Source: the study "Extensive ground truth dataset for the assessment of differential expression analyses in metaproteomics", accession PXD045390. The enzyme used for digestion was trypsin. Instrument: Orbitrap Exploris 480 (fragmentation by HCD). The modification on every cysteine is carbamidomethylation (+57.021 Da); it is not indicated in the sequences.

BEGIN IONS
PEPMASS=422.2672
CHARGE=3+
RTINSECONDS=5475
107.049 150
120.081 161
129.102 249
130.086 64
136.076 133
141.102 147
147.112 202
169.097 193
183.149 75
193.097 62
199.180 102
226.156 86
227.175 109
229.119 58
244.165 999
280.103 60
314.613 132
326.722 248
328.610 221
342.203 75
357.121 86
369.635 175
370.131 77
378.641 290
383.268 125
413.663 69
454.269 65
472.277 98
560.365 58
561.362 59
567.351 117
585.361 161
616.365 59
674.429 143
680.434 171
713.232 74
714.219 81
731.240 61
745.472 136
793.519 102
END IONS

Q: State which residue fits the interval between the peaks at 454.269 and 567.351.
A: A gap of 113.082 fits leucine or isoleucine (L/I), residue mass 113.084.

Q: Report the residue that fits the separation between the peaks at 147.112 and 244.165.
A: The interval measures 97.053 and matches proline (P), residue mass 97.053.

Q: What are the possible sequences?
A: PLKDLILLDPK, probability 0.99

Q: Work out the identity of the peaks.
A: 147.112 [y1], 244.165 [y2], 472.277 [y4], 585.361 [y5], 454.269 [b4], 567.351 [b5], 680.434 [b6], 793.519 [b7], 129.102 [y1-H2O], 130.086 [y1-NH3], 226.156 [y2-H2O], 183.149 [a2], 342.203 [DLI internal]

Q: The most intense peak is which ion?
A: That's y2 at m/z 244.165, in other words the last 2 residues (PK), charge 1+.